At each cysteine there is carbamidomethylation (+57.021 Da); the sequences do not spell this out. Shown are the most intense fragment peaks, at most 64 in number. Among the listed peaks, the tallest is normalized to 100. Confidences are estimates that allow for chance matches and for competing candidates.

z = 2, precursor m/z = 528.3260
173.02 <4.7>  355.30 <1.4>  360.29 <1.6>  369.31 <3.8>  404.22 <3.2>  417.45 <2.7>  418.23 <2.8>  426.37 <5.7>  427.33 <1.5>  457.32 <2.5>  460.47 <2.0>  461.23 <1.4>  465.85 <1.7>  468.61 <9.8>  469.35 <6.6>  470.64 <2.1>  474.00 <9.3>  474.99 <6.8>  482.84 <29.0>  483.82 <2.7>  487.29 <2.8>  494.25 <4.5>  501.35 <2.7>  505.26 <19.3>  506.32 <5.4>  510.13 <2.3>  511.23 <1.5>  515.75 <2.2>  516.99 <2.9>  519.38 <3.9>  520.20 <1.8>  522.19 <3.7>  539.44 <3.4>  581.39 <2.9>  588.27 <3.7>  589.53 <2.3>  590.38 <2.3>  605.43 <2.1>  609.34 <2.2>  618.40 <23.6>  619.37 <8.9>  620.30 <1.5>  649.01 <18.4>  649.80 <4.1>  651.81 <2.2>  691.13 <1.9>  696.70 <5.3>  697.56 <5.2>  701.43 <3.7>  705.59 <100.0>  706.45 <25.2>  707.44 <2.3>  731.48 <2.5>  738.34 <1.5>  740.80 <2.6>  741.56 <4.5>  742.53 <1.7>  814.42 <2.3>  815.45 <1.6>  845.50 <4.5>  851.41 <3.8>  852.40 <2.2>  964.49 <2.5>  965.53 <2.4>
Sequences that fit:
* AAVLLLDNVK	90%
Modifications: none; Calculated monoisotopic mass: 1054.6386 Da; Mass error: -1.1 ppm; Bonds covered: 5 of 9; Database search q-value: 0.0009; Precursor neutral mass: 1054.637 Da; Order not fixed by the main ion series: A1-V3, N8-K10
What each peak is:
* 360.29 = y3
* 468.61 = b5
* 581.39 = b6
* 588.27 = y5
* 701.43 = y6
* 814.42 = y7

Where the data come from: The digesting enzyme was trypsin. Ion dissociation was performed by CID. Fragments were measured at unit resolution, so match them within 0.5 m/z.